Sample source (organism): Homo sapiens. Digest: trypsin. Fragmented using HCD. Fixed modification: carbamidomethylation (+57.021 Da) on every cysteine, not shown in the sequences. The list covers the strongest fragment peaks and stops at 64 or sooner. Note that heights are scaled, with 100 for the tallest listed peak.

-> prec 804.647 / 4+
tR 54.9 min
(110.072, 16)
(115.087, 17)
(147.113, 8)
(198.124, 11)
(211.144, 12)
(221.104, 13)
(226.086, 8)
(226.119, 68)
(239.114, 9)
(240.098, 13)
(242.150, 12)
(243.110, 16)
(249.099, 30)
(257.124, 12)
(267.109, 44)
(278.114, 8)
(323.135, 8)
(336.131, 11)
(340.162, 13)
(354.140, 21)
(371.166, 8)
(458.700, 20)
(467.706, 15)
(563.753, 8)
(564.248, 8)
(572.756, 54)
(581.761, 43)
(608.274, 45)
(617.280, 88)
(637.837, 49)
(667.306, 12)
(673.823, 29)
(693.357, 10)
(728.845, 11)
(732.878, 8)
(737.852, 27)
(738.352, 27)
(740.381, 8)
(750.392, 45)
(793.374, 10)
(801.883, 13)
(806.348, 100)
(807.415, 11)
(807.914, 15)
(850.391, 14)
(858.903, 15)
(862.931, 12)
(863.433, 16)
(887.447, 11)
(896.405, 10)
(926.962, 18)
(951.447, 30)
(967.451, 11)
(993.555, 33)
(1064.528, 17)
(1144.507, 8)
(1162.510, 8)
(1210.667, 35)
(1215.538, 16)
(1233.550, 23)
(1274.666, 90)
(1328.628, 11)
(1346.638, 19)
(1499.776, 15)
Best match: EHSSLGHADLDALQQNPQPLIFHMEM[Oxidation]LK
How sure: tentative
Also possible: EHSSLGHADLDALQQNPQPLIFHM[Oxidation]EMLK - tentative
Organism: Homo sapiens
Precursor neutral mass: 3214.559 Da
Labelled peaks under the best match:
| m/z | ion |
|---|---|
| 110.07 | imm. H |
| 147.11 | y1 |
| 198.12 | int(PQ-CO) |
| 211.14 | int(PL) |
| 226.12 | int(PQ) |
| 239.11 | a2 |
| 242.15 | int(LQ) |
| 243.11 | int(QN) |
| 249.10 | b2-H2O |
| 257.12 | int(QQ) |
| 267.11 | b2 |
| 336.13 | b3-H2O |
| 340.16 | int(QNP) |
| 354.14 | b3 |
| 371.17 | int(QQN) |
| 458.70 | b9-H2O²⁺ |
| 467.71 | b9²⁺ |
| 572.76 | b11-H2O²⁺ |
| 581.76 | b11²⁺ |
| 608.27 | b12-H2O²⁺ |
| 617.28 | b12²⁺ |
| 637.84 | y10²⁺ |
| 673.82 | b13²⁺ |
| 693.36 | y11-NH3²⁺ |
| 728.85 | b14-H2O²⁺ |
| 737.85 | b14²⁺ |
| 738.35 | b14²⁺ M+1 |
| 740.38 | y6-CH4SO |
| 750.39 | y12²⁺ |
| 793.37 | b15-NH3²⁺ |
| 801.88 | b15²⁺ |
| 807.42 | y13²⁺ |
| 807.91 | y13²⁺ M+1 |
| 850.39 | b16-NH3²⁺ |
| 858.90 | b16²⁺ |
| 862.93 | y14-NH3²⁺ |
| 863.43 | y14-NH3²⁺ M+1 |
| 887.45 | y7-CH4SO |
| 926.96 | y15-NH3²⁺ |
| 951.45 | y7 |
| 1064.53 | y8 |
| 1144.51 | b11-H2O |
| 1162.51 | b11 |
| 1210.67 | y10-CH4SO |
| 1215.54 | b12-H2O |
| 1233.55 | b12 |
| 1274.67 | y10 |
| 1328.63 | b13-H2O |
| 1346.64 | b13 |
| 1499.78 | y12 |